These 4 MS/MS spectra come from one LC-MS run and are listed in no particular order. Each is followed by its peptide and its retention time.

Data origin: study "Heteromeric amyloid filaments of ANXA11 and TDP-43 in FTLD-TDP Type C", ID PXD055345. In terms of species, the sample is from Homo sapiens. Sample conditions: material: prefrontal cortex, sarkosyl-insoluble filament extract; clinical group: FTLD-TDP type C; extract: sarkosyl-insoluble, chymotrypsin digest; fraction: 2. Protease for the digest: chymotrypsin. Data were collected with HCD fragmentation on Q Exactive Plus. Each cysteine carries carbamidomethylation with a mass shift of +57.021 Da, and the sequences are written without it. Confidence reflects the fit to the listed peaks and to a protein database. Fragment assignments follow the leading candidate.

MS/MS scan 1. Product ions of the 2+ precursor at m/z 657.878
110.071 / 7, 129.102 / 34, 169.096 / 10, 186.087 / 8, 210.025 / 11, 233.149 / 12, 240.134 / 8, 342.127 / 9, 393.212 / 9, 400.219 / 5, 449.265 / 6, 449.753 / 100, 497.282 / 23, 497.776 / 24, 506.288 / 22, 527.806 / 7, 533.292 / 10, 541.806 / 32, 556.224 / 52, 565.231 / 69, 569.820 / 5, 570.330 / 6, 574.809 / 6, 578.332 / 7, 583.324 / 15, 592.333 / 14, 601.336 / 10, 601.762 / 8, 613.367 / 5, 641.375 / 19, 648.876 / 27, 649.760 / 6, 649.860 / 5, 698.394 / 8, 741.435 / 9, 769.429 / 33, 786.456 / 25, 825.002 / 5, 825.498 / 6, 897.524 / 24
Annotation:
  233.15 y(2) +TL
  641.38 b(6)
  698.39 b(7) +G
  769.43 b(8) +A
  897.52 b(9) +K
  449.27 b(9)^2+
  506.29 b(10)^2+ +N
  541.81 b(11)^2+ +A
  592.33 b(12)^2+ +T
  400.22 y(4)-H2O
  497.28 b(10)-H2O^2+
  497.78 b(10)-NH3^2+
  533.29 b(11)-NH3^2+
  583.32 b(12)-H2O^2+
  741.44 a(8)
  648.88 p-H2O^2+
Likeliest peptide: VQRASVGAKNATL, 99%
RT: 24.0 min

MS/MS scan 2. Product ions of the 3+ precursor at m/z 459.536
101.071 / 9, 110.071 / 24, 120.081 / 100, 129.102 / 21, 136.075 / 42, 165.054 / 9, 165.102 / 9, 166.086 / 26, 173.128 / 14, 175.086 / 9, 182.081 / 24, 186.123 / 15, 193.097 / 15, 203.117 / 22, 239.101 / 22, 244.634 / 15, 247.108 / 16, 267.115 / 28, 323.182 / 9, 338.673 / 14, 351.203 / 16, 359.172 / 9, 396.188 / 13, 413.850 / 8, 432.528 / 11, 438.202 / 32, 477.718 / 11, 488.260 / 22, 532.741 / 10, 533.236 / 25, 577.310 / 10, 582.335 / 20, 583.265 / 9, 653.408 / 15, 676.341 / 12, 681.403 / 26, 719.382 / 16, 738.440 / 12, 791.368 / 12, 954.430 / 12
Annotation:
  166.09 y(1) +F
  351.20 y(3) +GK
  488.26 y(4) +H
  244.63 y(4)^2+
  676.34 y(6) +ST
  338.67 y(6)^2+
  791.37 y(7) +D
  396.19 y(7)^2+
  954.43 y(8) +Y
  477.72 y(8)^2+
  532.74 y(9)-H2O^2+
  533.24 y(9)-NH3^2+
  359.17 b(3)-CH4SO
  267.12 a(2)
  438.20 p-CH4SO^3+
  186.12 int GK
  323.18 int HGK
  101.07 immonium Q
  110.07 immonium H
  120.08 immonium F
  136.08 immonium Y
Likeliest peptide: M[Oxidation]FQYDSTHGKF, 99%
RT: 43.8 min

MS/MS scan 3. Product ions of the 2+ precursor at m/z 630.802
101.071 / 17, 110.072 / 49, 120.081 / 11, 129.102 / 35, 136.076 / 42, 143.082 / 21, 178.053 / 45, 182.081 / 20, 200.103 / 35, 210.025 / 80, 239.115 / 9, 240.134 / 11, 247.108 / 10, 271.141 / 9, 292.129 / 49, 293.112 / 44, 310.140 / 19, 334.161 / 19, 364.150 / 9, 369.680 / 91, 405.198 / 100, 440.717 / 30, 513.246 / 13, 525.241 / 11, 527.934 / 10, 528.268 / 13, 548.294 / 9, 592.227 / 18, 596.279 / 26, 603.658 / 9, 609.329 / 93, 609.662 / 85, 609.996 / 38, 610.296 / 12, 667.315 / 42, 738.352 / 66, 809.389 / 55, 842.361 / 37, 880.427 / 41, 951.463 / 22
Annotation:
  182.08 y(1) +Y
  310.14 y(2) +Q
  239.12 b(2) +TH
  525.24 b(6)
  596.28 b(7) +A
  667.32 b(8) +A
  334.16 b(8)^2+
  738.35 b(9) +A
  369.68 b(9)^2+
  809.39 b(10) +A
  405.20 b(10)^2+
  880.43 b(11) +A
  440.72 b(11)^2+
  951.46 b(12) +A
  292.13 y(2)-H2O
  293.11 y(2)-NH3
  364.15 y(3)-NH3
  143.08 int AA
  200.10 int AQ
  271.14 int AAQ
  101.07 immonium Q
  110.07 immonium H
  136.08 immonium Y
Likeliest peptide: THSGAAAAAAAAQY, 99%
RT: 29.5 min

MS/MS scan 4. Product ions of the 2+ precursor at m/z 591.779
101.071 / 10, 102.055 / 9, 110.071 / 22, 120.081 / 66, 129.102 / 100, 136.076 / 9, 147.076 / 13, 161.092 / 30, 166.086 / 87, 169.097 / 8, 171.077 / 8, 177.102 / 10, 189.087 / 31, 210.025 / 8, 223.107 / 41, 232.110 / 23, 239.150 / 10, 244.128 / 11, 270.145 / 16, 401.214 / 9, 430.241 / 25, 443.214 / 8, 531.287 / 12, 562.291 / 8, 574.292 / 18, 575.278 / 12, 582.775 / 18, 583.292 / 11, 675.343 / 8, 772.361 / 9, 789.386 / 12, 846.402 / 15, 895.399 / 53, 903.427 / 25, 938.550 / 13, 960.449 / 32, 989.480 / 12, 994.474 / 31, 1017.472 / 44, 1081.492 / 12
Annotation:
  166.09 y(1) +F
  223.11 y(2) +G
  895.40 y(11)
  994.47 y(12) +V
  1081.49 y(13) +S
  189.09 b(2) +TS
  531.29 b(5) +VSR
  675.34 b(7) +SG
  789.39 b(9) +GG
  846.40 b(10) +G
  903.43 b(11) +G
  960.45 b(12) +G
  1017.47 b(13) +G
  171.08 b(2)-H2O
  270.15 b(3)-H2O
  772.36 b(9)-NH3
  443.21 b(11)-H2O^2+
  161.09 a(2)
  989.48 a(13)
  582.78 p-H2O^2+
  430.24 int SVSR
  120.08 immonium F
Likeliest peptide: TSVSRSGGGGGGGF, 99%
RT: 20.8 min